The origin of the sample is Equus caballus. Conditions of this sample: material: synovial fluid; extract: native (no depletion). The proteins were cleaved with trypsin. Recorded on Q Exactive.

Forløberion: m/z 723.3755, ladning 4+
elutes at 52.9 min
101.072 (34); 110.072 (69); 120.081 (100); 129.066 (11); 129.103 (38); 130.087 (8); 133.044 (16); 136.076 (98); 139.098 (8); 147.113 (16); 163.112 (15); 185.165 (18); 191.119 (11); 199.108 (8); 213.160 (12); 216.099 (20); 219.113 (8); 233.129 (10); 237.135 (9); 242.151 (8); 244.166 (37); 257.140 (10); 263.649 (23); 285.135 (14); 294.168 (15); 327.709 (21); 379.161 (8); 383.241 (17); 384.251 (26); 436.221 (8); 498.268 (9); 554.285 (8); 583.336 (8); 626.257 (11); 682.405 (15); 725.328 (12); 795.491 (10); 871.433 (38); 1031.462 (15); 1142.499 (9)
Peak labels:
* 101.072 = immonium Q
* 110.072 = immonium H
* 120.081 = immonium F
* 129.103 = y1-H2O
* 130.087 = y1-NH3
* 133.044 = immonium C(cam)
* 136.076 = immonium Y
* 147.113 = y1
* 185.165 = internal LV-CO
* 191.119 = internal AF-CO
* 213.160 = internal LV
* 216.099 = internal SQ
* 219.113 = internal AF
* 237.135 = internal HV
* 242.151 = internal LQ
* 257.140 = a2
* 285.135 = b2
* 379.161 = internal SQY
* 383.241 = y3
* 436.221 = y7++
* 498.268 = y4
* 583.336 = b5
* 626.257 = internal PFEDH
* 682.405 = b6
* 725.328 = internal PFEDHV
* 795.491 = b7
* 871.433 = y7
* 1031.462 = y8
* 1142.499 = y9-NH3
Proposed peptides:
#1 HFKGLVLVAFSQYLQQC(cam)PFEDHVK	good
PTMs: carbamidomethylation on C17 | Elemental formula: C135H200N34O35S | Mass error: +3.2 ppm | Intensity explained: 78% | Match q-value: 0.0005 | Protein: Albumin (ALB, P35747) | Position in protein: 42-65